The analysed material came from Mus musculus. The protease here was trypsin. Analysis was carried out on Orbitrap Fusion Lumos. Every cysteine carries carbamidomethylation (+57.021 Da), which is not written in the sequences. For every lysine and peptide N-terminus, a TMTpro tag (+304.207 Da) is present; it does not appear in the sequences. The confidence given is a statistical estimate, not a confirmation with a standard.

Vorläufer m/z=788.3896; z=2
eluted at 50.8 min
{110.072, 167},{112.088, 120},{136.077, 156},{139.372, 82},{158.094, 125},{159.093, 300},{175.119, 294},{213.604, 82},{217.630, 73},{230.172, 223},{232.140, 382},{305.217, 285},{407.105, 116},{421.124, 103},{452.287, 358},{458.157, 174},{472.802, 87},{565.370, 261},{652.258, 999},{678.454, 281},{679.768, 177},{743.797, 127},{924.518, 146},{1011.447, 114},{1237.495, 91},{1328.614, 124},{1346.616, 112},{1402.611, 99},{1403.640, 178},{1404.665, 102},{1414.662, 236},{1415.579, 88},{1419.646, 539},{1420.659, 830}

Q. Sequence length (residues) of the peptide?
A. Residues: 10.

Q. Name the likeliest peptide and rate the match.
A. FILMDCMEGR (confidence 99%)

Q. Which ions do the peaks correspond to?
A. 652.26 y5, 232.14 y2, 452.29 b1, 175.12 y1, 305.22 intact tag, 678.45 b3, 565.37 b2, 924.52 b5, 158.09 y1-NH3, 112.09 immonium R-NH3, 407.11 internal MDC, 421.12 internal CME

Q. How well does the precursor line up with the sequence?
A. From the calculated m/z, 788.3863, an error of +4.2 ppm follows.